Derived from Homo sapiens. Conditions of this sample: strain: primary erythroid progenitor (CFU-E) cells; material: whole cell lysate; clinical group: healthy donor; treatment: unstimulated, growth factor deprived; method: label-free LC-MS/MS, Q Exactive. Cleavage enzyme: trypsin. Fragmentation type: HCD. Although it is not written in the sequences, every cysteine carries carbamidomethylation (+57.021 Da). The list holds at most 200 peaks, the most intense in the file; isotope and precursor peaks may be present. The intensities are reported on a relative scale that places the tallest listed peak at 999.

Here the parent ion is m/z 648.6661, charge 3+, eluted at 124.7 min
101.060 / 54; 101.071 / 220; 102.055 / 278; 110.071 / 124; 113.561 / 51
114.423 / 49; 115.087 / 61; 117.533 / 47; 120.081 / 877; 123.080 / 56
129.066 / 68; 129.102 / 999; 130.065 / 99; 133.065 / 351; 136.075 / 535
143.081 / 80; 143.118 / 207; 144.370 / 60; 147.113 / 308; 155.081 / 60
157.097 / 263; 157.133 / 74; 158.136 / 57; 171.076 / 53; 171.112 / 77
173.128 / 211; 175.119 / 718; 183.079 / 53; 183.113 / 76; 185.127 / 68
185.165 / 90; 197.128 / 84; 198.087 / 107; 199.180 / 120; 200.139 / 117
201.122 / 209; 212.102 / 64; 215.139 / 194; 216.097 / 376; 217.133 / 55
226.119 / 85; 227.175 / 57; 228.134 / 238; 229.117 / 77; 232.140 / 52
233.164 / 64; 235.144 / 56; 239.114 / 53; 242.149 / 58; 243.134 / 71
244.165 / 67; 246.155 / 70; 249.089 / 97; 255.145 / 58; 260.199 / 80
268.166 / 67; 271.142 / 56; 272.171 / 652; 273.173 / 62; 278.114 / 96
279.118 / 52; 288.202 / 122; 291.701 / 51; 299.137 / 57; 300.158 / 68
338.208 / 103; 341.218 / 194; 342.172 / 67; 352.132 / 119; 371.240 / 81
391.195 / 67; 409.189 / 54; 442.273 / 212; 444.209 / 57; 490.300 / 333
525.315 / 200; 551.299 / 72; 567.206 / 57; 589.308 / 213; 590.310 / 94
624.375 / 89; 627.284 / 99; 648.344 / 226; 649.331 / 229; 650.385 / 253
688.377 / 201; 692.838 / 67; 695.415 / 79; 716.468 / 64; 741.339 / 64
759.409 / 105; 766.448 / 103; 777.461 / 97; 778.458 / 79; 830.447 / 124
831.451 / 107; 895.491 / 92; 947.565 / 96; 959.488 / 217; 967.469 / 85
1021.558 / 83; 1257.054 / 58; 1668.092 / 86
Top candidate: GVNTEAVSQVEAAVM[Oxidation]AVPR (confidence 0.99)
Modifications: oxidation on M15
Intensity explained: 38%
Backbone bonds with an ion: 11 of 18
Protein: KN motif and ankyrin repeat domain-containing protein 1 (KANK1, Q14678)
Observed mass: 1942.976 Da
Residues the ladder does not order: G1-V2, T4-V10
Identified fragments:
129.102,a2
175.119,y1
272.171,y2
102.055,immonium E
157.097,b2
101.071,immonium Q
959.488,y9
589.308,y5
442.273,y4
688.377,y6
525.315,y5-CH4SO
830.447,y8
831.451,y8 iso1
759.409,y7
766.448,y8-CH4SO
590.310,y5 iso1
895.491,y9-CH4SO
624.375,y6-CH4SO
967.469,b10-H2O
371.240,y3
695.415,y7-CH4SO
268.166,internal-AVP
741.339,b8-NH3
273.173,y2 iso1
242.149,internal-AAV
255.145,y2-NH3
444.209,internal-VNTE
271.142,b3